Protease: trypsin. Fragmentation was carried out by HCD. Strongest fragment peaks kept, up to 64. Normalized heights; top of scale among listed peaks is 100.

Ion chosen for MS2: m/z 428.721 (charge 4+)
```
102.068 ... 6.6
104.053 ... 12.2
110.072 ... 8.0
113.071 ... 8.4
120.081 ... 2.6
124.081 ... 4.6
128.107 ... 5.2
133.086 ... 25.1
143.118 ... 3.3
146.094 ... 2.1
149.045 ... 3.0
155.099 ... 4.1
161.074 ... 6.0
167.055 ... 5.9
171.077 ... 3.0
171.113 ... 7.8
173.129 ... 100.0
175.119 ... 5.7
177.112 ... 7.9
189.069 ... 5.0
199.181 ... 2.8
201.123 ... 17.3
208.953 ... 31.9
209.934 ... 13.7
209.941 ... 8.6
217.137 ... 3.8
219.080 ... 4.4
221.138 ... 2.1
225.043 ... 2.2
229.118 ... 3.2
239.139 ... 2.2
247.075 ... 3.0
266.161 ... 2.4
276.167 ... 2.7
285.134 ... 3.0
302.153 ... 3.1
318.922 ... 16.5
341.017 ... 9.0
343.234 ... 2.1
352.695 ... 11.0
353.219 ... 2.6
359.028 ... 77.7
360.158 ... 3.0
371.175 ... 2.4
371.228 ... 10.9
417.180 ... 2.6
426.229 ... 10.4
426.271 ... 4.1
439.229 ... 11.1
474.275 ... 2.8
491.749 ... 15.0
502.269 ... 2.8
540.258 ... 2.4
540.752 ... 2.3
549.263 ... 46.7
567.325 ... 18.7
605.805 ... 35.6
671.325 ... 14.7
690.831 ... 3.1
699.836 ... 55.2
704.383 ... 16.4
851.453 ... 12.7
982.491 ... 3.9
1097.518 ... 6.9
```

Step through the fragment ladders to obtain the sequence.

Neutral precursor mass: 1710.855 Da, from m/z 428.721 at charge 4+.

In the y series, reading runs from the C-terminus and begins at water plus a proton (19.018):
y1 175.119: +156.101 = R
y2 276.167: +101.048 = T
y3 439.229: +163.062 = Y
y4 567.325: +128.096 = K
y5 704.383: +137.058 = H
y6 851.453: +147.070 = F
y7 982.491: +131.038 = M
y8 1097.518: +115.027 = D
MH+ exceeds the last y ion by 614.34, corresponding to a stretch that the mass alone does not identify

b series (read from the N-terminus; start 1.007, a proton):
b2 201.123: +200.116 = a mass that would fit L/I + S, or T + V
b4 371.228: +170.105 = a mass that would fit A + V, or G + L/I
b5 502.269: +131.041 = M

From b 502.269, y 1097.518 and the neutral mass: 113.08 = L/I

Together the steps give <gap 200.116><gap 170.105>MLDMFHKYTR, with each open stretch written as its mass. Each L may be isoleucine.

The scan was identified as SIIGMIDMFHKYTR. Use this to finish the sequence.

SI weighs 200.116, for the gap of 200.116.
IG weighs 170.106, for the gap of 170.105.
Calculated mass 1710.859 Da; observed 1710.855 Da.

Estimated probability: 0.99
Ions assigned:
175.119: y1 +R
276.167: y2 +T
439.229: y3 +Y
567.325: y4 +K
704.383: y5 +H
352.695: y5^2
851.453: y6 +F
426.229: y6^2
982.491: y7 +M
491.749: y7^2
1097.518: y8 +D
549.263: y8^2
605.805: y9^2 +I
671.325: y10^2 +M
699.836: y11^2 +G
201.123: b2 +SI
371.228: b4 +IG
502.269: b5 +M
540.258: y8-18^2
540.752: y8-17^2
690.831: y11-18^2
353.219: b4-18
173.129: a2
343.234: a4
474.275: a5
143.118: internal-IG-28
161.074: internal-GM-28
171.113: internal-IG
189.069: internal-GM
219.080: internal-DM-28
229.118: internal-ID
247.075: internal-DM
266.161: internal-HK
285.134: internal-FH
302.153: internal-IGM
360.158: internal-MID
417.180: internal-GMID
104.053: M immonium
110.072: H immonium
120.081: F immonium